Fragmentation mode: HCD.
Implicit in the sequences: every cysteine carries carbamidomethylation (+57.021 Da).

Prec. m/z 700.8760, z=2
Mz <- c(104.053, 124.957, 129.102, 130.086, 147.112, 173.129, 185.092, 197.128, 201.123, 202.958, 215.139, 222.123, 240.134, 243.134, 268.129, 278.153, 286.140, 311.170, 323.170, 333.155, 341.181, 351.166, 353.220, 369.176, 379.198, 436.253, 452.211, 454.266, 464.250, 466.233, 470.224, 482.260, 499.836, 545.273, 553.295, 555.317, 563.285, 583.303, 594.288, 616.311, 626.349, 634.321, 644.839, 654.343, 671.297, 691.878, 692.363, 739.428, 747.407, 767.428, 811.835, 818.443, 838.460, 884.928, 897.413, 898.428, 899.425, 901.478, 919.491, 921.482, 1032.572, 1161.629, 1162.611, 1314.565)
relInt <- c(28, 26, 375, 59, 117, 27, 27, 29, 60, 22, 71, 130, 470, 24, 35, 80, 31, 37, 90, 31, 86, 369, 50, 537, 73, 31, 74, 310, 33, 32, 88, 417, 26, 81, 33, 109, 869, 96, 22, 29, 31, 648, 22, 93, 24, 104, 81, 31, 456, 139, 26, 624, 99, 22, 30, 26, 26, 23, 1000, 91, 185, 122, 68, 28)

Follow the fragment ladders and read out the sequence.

A neutral mass of 1399.737 Da follows from the precursor at m/z 700.8760 with charge 2+.

y ions read from the C-terminal end; the starting point is water plus a proton (19.018):
y1 147.112: +128.094 = K
y2 278.153: +131.041 = M
y3 379.198: +101.045 = T
y4 466.233: +87.035 = S
y5 563.285: +97.052 = P
y6 634.321: +71.036 = A
y7 747.407: +113.086 = L/I
y8 818.443: +71.036 = A
y9 919.491: +101.048 = T
y10 1032.572: +113.081 = L/I
The whole peptide (MH+) lies 368.17 above the last y ion, matching a stretch that the mass alone does not identify

From a start of one proton (1.007), the b ions read from the N-terminal end:
b? 240.134: +239.127 = a stretch that the mass alone does not identify
b? 369.176: +129.042 = E
b? 482.260: +113.084 = L/I
b? 583.303: +101.043 = T
b? 654.343: +71.040 = A
b? 767.428: +113.085 = L/I
b? 838.460: +71.032 = A

What the steps support is <239.127>ELTALAPSTMK; they leave the rest open. I and L are not distinguished.

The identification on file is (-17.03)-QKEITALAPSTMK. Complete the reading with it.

(-17.03)-QK weighs 239.127, for the gap of 239.127.
Peptide mass: 1399.738 Da (calculated).

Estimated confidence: 0.99
Peak identities: y1 147.112, y2 278.153, y3 379.198, y4 466.233, y5 563.285, y6 634.321, y7 747.407, y8 818.443, y9 919.491, y10 1032.572, b2 240.134, b3 369.176, b4 482.260, b5 583.303, b6 654.343, b7 767.428, b8 838.460, y1-H2O 129.102, y1-NH3 130.086, y5-H2O 545.273, y6-H2O 616.311, y9-H2O 901.478, b2-H2O 222.123, b3-H2O 351.166, b4-H2O 464.250, b11-H2O²⁺ 553.295, a3 341.181, a4 454.266, a6 626.349, prec-NH3²⁺ 692.363, PS internal 185.092, IT-H2O internal 197.128, IT internal 215.139, EI internal 243.134, PST-H2O internal 268.129, PST internal 286.140, ALAP internal 353.220, imm M 104.053